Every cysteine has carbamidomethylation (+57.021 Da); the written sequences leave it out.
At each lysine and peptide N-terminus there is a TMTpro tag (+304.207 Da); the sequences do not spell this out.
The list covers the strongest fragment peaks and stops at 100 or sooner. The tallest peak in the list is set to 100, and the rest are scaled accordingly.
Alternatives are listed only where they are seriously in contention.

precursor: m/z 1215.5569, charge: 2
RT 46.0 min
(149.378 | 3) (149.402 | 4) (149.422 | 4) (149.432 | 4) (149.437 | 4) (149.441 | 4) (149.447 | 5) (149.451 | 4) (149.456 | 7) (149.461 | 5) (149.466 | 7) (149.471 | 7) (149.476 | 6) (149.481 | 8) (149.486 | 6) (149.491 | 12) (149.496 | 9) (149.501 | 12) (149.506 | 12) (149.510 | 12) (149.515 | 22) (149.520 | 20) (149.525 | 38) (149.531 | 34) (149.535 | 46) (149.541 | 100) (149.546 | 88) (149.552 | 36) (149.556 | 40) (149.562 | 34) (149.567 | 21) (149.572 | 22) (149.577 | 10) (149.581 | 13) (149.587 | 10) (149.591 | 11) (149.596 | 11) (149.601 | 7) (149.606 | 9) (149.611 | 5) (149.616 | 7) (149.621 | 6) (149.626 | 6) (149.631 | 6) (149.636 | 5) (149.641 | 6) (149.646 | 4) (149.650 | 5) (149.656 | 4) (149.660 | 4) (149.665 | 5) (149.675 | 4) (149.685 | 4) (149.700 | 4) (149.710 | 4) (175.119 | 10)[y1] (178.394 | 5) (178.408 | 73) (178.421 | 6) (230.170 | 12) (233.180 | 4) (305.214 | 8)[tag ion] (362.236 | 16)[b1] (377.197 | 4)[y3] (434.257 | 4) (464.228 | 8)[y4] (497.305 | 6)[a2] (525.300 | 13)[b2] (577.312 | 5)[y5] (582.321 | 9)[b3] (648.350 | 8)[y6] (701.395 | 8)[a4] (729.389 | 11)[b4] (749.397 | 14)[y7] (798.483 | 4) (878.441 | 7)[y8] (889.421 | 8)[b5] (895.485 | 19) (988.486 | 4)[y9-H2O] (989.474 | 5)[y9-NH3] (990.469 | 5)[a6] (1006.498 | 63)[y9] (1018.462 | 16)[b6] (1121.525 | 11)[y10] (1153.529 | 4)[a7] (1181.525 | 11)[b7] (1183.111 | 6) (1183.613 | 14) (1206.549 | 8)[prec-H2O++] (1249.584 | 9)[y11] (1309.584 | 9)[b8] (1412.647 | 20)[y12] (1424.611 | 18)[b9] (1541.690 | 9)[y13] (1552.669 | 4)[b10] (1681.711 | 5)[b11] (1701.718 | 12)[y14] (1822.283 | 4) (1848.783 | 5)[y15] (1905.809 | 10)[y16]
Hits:
1. GYGFCEYQDQETALSAMR: 0.99
Mass error: +1.6 ppm
Cleavages seen: 16 of 17
Order taken from the database: A16-M17

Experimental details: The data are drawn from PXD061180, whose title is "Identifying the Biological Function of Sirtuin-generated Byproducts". The sample is from Homo sapiens. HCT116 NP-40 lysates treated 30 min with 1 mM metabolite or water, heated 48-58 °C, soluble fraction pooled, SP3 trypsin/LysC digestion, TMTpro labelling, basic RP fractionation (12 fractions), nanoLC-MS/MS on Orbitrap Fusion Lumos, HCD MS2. Sample conditions: strain: HCT116; material: cell lysate; extract: soluble fraction after 48-58 °C heat gradient; multiplexed treatments: water control, O-acetyl-ADP-ribose, ADP-ribose, nicotinamide, NAD, AMP (1 mM each). For digestion, trypsin was used. MS/MS on Orbitrap Fusion Lumos, fragmentation by HCD.